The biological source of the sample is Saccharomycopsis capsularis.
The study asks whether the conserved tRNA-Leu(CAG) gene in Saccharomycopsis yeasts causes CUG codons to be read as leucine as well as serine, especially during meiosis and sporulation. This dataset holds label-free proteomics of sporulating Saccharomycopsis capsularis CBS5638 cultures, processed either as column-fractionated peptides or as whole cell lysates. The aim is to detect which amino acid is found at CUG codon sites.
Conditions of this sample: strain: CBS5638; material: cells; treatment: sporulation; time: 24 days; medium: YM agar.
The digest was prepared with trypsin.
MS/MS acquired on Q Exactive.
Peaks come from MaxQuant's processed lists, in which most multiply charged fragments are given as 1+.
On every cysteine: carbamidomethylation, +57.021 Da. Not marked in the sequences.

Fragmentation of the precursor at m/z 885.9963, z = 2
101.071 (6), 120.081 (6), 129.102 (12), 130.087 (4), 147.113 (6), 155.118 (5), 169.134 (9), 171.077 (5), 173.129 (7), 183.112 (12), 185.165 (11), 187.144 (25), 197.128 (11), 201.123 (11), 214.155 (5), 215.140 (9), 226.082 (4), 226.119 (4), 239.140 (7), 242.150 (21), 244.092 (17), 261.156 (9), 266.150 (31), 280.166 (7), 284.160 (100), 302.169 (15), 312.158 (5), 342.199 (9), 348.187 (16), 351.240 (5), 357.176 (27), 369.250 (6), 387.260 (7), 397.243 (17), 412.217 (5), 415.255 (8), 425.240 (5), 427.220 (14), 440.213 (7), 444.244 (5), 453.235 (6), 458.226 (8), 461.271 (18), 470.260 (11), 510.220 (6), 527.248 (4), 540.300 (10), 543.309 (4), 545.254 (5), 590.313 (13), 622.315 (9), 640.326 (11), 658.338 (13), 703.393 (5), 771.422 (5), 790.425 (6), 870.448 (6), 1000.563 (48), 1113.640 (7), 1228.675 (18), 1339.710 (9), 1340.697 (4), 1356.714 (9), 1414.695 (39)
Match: ISTIQDILPSLELSNK
Reliability: high, 99%
Modified residues: none; Elemental formula: C78H135N19O27; Monoisotopic mass: 1769.9775 Da; Precursor error: +0.3 ppm; Bonds covered: 14 of 15; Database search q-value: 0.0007; From protein: Chaperone ATPase (DASC09_038760, A0AAV5QPB2); Neutral mass: 1769.978 Da; Residues the ladder does not order: I1-S2
Explained peaks: 284.160 = b3-H2O, 1000.563 = y9, 357.176 = internal IQD, 187.144 = internal TI-CO, 242.150 = internal IQ, 461.271 = y4, 1228.675 = y11, 244.092 = internal QD, 397.243 = b4-H2O, 348.187 = y3, 302.169 = b3, 427.220 = internal PSLE, 658.338 = b6, 590.313 = y5, 183.112 = b2-H2O, 129.102 = y1-H2O, 640.326 = b6-H2O, 470.260 = internal IQDI, 201.123 = b2, 197.128 = internal TI-H2O, 540.300 = internal PSLEL, 215.140 = internal TI, 261.156 = y2, 1356.714 = y12, 342.199 = internal DIL, 1339.710 = y12-NH3, 415.255 = b4, 458.226 = internal TIQD, 173.129 = a2, 1113.640 = y10, 387.260 = a4, 870.448 = y8-NH3, 790.425 = y7, 147.113 = y1, 101.071 = imm. Q, 214.155 = internal IQ-CO, 703.393 = y6, 444.244 = y8²⁺, 771.422 = b7, 543.309 = b5, 130.087 = y1-NH3